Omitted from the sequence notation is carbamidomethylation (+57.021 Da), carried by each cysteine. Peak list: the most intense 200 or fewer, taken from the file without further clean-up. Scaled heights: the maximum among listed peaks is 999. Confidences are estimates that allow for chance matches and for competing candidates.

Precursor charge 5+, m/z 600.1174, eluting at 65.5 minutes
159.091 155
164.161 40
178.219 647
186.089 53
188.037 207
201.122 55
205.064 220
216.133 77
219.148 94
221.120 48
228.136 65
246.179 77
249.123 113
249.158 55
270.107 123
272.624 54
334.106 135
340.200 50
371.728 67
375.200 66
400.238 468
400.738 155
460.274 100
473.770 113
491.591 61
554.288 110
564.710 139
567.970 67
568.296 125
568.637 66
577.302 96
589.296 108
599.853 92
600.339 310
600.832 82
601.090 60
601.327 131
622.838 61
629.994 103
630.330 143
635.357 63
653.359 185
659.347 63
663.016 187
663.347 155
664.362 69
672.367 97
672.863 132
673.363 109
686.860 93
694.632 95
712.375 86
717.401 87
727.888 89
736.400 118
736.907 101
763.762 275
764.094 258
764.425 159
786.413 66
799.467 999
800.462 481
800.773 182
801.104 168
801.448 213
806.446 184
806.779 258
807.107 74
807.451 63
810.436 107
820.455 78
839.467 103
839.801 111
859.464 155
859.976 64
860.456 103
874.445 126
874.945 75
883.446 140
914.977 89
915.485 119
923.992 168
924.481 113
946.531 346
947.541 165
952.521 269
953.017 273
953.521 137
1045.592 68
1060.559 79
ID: GM[Oxidation]EFVQGLSKPGRPHQWVFPK[GG]DVVK 0.95; or GM[Oxidation]EFVQGLSKPGRPHQWVFPKDVVK[GG] 0.05
Modified residues: oxidation on M2 and a diglycine remnant of ubiquitin on K21
Precursor error: +0.5 ppm
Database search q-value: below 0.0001
Species: Homo sapiens
What each peak is under the best match: imm W = 159.09 | internal LS = 201.12 | b2+ = 205.06 | internal SK = 216.13 | internal VQ = 228.14 | y2+ = 246.18 | b3-CH4SO+ = 270.11 | b3+ = 334.11 | internal PK[GG] = 340.20 | internal FVQ = 375.20 | y6++ = 400.24 | y6++ isotope = 400.74 | y4+ = 460.27 | y7++ = 473.77 | b16+++ = 589.30 | y15+++ = 635.36 | internal PK[GG]DVV = 653.36 | y19+++ = 763.76 | y19+++ isotope = 764.09 | y19+++ 2nd isotope = 764.43 | y6+ = 799.47 | y20+++ = 806.45 | y20+++ isotope = 806.78 | y20+++ 2nd isotope = 807.11 | y21+++ = 839.47 | y21+++ isotope = 839.80 | b16-H2O++ = 874.45 | b16-H2O++ isotope = 874.95 | b16++ = 883.45 | y7+ = 946.53 | y7+ isotope = 947.54 | y15++ = 952.52 | y15++ isotope = 953.02 | y15++ 2nd isotope = 953.52 | y8+ = 1045.59

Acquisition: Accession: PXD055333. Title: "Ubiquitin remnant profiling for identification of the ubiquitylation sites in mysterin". The origin of the sample is Homo sapiens. Conditions of this sample: strain: HEK293T; material: cells; genotype: mysterin RZ finger mutant (H4509A) overexpression; extract: K-ε-GG ubiquitin remnant peptide enrichment. The proteins had been digested by trypsin. Instrument used: Orbitrap Fusion Lumos. Fragmentation used: HCD.